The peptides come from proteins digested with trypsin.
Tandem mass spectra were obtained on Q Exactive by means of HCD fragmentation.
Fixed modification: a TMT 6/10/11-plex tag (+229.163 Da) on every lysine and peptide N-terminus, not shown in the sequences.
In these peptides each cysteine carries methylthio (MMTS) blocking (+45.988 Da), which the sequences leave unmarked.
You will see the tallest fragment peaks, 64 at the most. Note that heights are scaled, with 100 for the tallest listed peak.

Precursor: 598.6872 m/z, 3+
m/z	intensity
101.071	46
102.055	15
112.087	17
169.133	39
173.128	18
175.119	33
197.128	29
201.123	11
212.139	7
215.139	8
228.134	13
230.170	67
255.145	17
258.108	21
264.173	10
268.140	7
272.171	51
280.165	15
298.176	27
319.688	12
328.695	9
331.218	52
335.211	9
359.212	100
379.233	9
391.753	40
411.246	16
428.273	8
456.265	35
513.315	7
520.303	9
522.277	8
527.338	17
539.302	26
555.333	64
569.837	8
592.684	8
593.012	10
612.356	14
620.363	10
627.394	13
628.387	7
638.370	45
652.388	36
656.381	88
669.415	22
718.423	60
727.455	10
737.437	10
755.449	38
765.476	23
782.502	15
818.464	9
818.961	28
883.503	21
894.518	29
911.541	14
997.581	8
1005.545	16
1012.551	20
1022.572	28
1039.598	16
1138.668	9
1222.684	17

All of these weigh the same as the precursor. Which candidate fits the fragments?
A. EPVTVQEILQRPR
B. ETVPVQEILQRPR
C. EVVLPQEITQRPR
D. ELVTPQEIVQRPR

Candidate A. Tally of matched b and y ions: 21 for A, 18 for B, 5 for C and 6 for D.

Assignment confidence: confident, 99%
Labelled peaks: 359.212 (b_1) | 656.381 (b_4) | 230.170 (intact tag) | 555.333 (b_3) | 718.423 (y_12^2+) | 331.218 (a_1) | 272.171 (y_2) | 101.071 (imm(Q)) | 638.370 (b_4-H2O) | 391.753 (y_6^2+) | 169.133 (int(PV-CO)) | 755.449 (b_5) | 652.388 (y_5-NH3) | 456.265 (b_2) | 175.119 (y_1) | 197.128 (int(PV)) | 894.518 (y_7-NH3) | 1022.572 (y_8-NH3) | 298.176 (int(PVT)) | 539.302 (y_4-NH3) | 765.476 (y_6-NH3) | 669.415 (y_5) | 258.108 (int(QE)) | 883.503 (b_6) | 1012.551 (b_7) | 173.128 (int(VT-CO)) | 112.087 (imm(R-NH3)) | 527.338 (a_3) | 255.145 (y_2-NH3) | 1222.684 (y_10-NH3) | 411.246 (y_3-NH3) | 1039.598 (y_8) | 280.165 (int(PVT-H2O)) | 102.055 (imm(E)) | 782.502 (y_6) | 911.541 (y_7) | 228.134 (int(VQ)) | 201.123 (int(VT)) | 593.012 (p-NH3^3+) | 620.363 (y_10^2+) | 737.437 (b_5-H2O) | 727.455 (a_5) | 335.211 (y_5^2+) | 520.303 (y_8^2+) | 1138.668 (y_9) | 428.273 (y_3) | 569.837 (y_9^2+) | 592.684 (p-H2O^3+) | 628.387 (a_4)